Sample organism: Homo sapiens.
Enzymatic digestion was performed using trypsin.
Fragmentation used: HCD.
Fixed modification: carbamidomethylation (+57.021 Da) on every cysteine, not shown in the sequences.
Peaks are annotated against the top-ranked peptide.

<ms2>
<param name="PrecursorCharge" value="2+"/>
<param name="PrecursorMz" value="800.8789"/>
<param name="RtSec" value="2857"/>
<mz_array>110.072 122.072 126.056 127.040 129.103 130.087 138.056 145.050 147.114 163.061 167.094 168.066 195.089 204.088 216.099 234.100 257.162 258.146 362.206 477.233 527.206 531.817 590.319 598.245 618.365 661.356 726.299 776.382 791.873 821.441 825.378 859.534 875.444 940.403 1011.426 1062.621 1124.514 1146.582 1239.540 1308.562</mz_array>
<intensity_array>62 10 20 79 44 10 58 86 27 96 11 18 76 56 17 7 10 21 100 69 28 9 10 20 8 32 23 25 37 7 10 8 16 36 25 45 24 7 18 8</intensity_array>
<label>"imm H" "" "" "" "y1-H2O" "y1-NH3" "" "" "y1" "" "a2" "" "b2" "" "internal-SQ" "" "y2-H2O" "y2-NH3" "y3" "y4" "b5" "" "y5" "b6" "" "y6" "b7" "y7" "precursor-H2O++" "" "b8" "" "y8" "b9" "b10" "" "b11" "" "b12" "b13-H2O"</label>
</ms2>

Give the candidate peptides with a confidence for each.
HGTCAAQVDALN[+0.9840]SQK, probability 0.99